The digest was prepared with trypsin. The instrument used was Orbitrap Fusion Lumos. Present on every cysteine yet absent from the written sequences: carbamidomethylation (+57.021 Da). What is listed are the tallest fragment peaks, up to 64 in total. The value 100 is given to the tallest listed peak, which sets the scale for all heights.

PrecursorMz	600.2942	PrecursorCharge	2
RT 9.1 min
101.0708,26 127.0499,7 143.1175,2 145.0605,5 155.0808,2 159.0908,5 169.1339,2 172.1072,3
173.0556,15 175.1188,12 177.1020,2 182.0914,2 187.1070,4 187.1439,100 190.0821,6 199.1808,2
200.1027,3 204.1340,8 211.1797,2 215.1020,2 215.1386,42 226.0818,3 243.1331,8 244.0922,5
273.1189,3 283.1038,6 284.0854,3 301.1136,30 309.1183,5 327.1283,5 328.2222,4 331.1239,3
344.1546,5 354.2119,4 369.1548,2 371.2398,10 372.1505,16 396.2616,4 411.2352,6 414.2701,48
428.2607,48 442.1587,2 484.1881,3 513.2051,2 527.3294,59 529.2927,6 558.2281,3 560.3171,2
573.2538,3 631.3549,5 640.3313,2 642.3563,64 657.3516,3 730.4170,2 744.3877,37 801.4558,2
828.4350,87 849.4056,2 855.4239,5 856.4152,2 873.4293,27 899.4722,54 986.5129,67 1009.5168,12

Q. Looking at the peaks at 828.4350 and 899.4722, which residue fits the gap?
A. The residue matching the gap of 71.0372 is alanine (A), residue mass 71.0371.

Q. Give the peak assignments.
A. 175.1188 = y1 +R; 371.2398 = y3 +PV; 428.2607 = y4 +G; 527.3294 = y5 +V; 642.3563 = y6 +D; 828.4350 = y7 +W; 899.4722 = y8 +A; 173.0556 = b2 +GD; 301.1136 = b3 +Q; 372.1505 = b4 +A; 558.2281 = b5 +W; 354.2119 = y3-17; 411.2352 = y4-17; 1009.5168 = y9-18; 283.1038 = b3-18; 284.0854 = b3-17; 145.0605 = a2; 273.1189 = a3; 344.1546 = a4; 155.0808 = int(GP); 172.1072 = int(QA-28); 187.1070 = int(DV-28); 200.1027 = int(QA); 215.1020 = int(DV); 244.0922 = int(DQ); 101.0708 = Imm-Q; 159.0908 = Imm-W

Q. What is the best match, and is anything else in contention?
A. GDQAWDVGPVR (99%)
Apparently also in the isolation window: TILESQDPLGK, 2+, precursor 600.83. Ions: 204.1340 = y2; 215.1386 = b2; 328.2222 = b3; 414.2701 = y4; 657.3516 = y6; 744.3877 = y7; 873.4293 = y8; 986.5129 = y9